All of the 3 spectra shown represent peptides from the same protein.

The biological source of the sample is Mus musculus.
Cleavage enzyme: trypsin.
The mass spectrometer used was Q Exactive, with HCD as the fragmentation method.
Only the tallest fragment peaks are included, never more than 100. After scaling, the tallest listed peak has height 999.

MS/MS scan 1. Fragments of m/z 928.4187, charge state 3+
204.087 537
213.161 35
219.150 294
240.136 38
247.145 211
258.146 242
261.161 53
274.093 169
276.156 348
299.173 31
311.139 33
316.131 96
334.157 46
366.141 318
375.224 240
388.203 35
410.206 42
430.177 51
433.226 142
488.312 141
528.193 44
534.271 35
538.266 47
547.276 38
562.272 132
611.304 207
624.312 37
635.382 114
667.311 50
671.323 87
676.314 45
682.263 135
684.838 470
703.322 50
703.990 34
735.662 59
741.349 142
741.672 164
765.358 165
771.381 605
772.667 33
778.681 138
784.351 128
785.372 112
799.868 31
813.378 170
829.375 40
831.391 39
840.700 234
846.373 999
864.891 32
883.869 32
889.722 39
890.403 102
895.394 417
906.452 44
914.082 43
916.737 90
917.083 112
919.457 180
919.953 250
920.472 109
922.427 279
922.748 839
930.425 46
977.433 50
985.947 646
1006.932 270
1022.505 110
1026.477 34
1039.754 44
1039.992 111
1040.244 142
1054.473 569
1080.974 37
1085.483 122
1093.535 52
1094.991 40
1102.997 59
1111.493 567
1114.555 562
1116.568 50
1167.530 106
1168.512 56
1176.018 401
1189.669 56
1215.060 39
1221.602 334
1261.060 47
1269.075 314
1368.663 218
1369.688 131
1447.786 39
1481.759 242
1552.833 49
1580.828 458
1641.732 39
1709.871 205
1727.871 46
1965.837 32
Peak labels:
y5 624.312
y6 +F 771.381
y11^2 671.323
y13^2 +GM 765.358
y14^2 +Q 829.375
y17^2 +DPT 985.947
y18^2 +H 1054.473
y19^2 +N 1111.493
y20^2 +E 1176.018
y20^3 784.351
y21^2 +W 1269.075
y21^3 846.373
y22^3 +F 895.394
b2 +VF 247.145
b3 +W 433.226
b4 +E 562.272
b5 +N 676.314
b6 +H 813.378
b13^2 799.868
b17^2 1006.932
y10-H2O 1167.530
y10-NH3 1168.512
y17-NH3^2 977.433
y19-NH3^2 1102.997
a2 219.150
a4 534.271
a6 785.372
parent-H2O^3 922.427
parent-NH3^3 922.748
int WEN 430.177
Candidates, best first:
1. VFWENHDPTQGMRQGNDFGTQYR, probability 99%

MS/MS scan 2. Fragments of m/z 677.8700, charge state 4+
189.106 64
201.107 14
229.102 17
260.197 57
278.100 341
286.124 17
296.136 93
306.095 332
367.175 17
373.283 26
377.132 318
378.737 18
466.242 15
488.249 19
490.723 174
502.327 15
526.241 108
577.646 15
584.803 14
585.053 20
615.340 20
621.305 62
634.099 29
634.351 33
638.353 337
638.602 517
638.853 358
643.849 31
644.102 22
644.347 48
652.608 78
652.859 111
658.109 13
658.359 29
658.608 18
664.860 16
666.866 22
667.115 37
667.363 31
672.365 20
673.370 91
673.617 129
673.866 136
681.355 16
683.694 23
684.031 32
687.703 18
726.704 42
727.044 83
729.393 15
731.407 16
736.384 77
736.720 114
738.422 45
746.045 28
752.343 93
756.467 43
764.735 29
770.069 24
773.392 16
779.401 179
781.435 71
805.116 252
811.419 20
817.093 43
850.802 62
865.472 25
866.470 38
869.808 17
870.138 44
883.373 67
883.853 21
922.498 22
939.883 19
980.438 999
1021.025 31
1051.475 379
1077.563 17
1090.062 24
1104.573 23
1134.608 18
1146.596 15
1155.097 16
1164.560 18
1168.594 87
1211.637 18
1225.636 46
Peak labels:
y2 +LK 260.197
y3 +L 373.283
y4 +E 502.327
y7 +SFE 865.472
y18^3 738.422
y19^3 +E 781.435
y20^3 +A 805.116
y21^3 +H 850.802
y21^4 638.353
y22^3 +G 869.808
y22^4 652.608
b3 +TGH 296.136
b4 +A 367.175
b15^3 577.646
b16^2 +I 922.498
b16^3 615.340
b17^3 +S 644.347
b19^3 +FE 736.384
b20^2 +E 1168.594
b20^3 779.401
b21^3 +L 817.093
parent-H2O^4 673.370
parent-NH3^4 673.617
y21^4 iso1 638.602
y21^4 iso2 638.853
y22^4 iso1 652.859
parent-NH3^4 iso1 673.866
b19^3 iso1 736.720
y22^3 iso1 870.138
Candidates, best first:
1. TGHAEVVRVVYRPEHISFEELLK, probability 99%

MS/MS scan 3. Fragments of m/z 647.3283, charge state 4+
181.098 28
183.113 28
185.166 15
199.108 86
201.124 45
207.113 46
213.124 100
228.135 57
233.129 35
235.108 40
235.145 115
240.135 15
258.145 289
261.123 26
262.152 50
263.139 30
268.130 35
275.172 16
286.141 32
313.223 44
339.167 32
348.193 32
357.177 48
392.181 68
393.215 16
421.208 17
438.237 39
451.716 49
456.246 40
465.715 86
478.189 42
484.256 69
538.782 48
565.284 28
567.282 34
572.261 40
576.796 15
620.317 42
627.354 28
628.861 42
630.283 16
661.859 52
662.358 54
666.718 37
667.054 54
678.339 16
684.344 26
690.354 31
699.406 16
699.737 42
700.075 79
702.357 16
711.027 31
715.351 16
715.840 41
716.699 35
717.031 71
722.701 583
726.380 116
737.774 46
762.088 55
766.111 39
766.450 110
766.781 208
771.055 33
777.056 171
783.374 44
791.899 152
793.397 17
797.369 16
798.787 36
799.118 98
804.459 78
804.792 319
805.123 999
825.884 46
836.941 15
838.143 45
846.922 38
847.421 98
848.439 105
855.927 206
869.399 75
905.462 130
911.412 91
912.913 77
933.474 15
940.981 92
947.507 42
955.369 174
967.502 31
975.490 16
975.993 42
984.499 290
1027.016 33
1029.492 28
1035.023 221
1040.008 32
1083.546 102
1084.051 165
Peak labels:
y2 +QK 275.172
y3 +Y 438.237
y4 +E 567.282
y11^2 661.859
y12^2 +E 726.380
y13^2 +M 791.899
y14^2 +Q 855.927
y15^2 +V 905.462
y16^2 +A 940.981
y17^2 +S 984.499
y18^2 +T 1035.023
y18^3 690.354
y19^2 +P 1083.546
y19^3 722.701
y20^3 +Y 777.056
b3 +SAV 258.145
b4 +Y 421.208
b20^3 717.031
y14-H2O^2 846.922
y14-NH3^2 847.421
y17-H2O^2 975.490
y17-NH3^2 975.993
b3-H2O 240.135
a4 393.215
int PTS-H2O 268.130
int PTS 286.141
int PTSA 357.177
int PTSAV 456.246
y11^2 iso1 662.358
y19^2 iso1 1084.051
Candidates, best first:
1. SAVYPTSAVQMEAALRSKEEYQK, probability 99%

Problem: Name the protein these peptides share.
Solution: Mitochondrial peptide methionine sulfoxide reductase (Msra, Q9D6Y7).

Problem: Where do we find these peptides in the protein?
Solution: TGHAEVVRVVYRPEHISFEELLK (111-133), VFWENHDPTQGMRQGNDFGTQYR (134-156), SAVYPTSAVQMEAALRSKEEYQK (157-179).

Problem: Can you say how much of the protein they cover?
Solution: Covered: 69 of 233 residues = 30%.